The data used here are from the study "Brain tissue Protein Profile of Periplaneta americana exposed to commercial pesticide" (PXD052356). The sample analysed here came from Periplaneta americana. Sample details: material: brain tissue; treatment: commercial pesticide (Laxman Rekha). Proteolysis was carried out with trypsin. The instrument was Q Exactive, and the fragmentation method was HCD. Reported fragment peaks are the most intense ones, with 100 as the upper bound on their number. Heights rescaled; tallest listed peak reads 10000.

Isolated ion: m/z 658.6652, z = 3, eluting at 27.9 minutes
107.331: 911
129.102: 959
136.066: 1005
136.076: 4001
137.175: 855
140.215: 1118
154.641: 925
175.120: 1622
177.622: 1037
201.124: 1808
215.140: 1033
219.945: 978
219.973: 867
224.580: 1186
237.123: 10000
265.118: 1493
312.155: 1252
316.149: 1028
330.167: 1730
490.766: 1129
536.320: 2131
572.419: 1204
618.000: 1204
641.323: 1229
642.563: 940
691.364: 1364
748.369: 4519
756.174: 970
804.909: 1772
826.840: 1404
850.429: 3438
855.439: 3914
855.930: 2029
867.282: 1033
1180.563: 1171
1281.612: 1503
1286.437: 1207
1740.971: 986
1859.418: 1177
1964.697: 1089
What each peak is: 136.076 (imm Y) | 175.120 (y1) | 201.124 (VT internal) | 215.140 (TI internal) | 237.123 (a2) | 265.118 (b2) | 312.155 (TID-H2O internal) | 316.149 (DVT internal) | 330.167 (TID internal) | 536.320 (y4) | 641.323 (y11^2) | 748.369 (y13^2) | 804.909 (y14^2) | 850.429 (y7) | 855.439 (y15^2)
Proposed sequence: TYTIDVTSDKAQDVYVR
Conf.: 0.90
Next best: n/a
Elemental formula: C86H136N22O31
Calculated monoisotopic mass: 1972.9742 Da
Mass error: -0.2 ppm
Matched intensity: 59%
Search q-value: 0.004
Protein: Hexamerin (ANN_14362, A0ABQ8SW37)
Position in protein: 478-494
Protein's organism: Periplaneta americana
Measured neutral mass: 1972.974 Da
Cleavage: one end was not made by the enzyme
Order not fixed by the main ion series: T1-Y2, D5-V6, T7-K10, A11-D13, V14-V16